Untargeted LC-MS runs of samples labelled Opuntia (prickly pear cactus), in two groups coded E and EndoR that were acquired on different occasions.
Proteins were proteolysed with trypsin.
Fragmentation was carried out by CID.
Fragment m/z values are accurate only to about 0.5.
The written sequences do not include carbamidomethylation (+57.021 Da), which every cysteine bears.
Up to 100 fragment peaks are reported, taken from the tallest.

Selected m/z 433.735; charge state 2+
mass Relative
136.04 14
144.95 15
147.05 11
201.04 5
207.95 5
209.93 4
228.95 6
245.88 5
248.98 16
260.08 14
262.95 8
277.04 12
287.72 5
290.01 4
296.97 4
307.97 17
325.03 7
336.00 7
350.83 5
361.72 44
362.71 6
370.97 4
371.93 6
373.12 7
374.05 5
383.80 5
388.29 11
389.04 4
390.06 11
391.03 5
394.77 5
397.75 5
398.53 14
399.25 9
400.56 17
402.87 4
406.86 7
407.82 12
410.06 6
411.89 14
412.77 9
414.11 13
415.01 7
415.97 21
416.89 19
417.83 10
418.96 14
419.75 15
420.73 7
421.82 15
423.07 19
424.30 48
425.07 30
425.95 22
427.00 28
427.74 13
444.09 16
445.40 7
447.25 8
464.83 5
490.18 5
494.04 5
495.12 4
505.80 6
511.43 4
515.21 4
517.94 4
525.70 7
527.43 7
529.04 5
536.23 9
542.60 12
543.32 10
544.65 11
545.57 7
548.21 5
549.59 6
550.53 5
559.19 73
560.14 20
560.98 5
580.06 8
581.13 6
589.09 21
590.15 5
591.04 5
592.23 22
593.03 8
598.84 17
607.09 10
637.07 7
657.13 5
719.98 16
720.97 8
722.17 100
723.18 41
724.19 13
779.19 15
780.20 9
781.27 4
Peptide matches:
* SGYDALLK | near certain
Mods: none
Chemical formula: C39H63N9O13
Calculated mass: 865.4545 Da
Neutral mass: 865.455 Da
Order not fixed by the main ion series: none
Fragment matches: 722.17 (y_6), 559.19 (y_5), 424.30 (parent-H2O 2+), 361.72 (y_6 2+), 723.18 (y_6 isotope), 589.09 (b_6-H2O), 560.14 (y_5 isotope), 423.07 (b_4), 307.97 (b_3), 444.09 (y_4), 144.95 (b_2), 779.19 (y_7), 260.08 (y_2), 136.04 (Y immonium), 147.05 (y_1), 390.06 (y_7 2+), 607.09 (b_6), 780.20 (y_7 isotope), 373.12 (y_3), 590.15 (b_6-H2O isotope), 494.04 (b_5), 290.01 (b_3-H2O)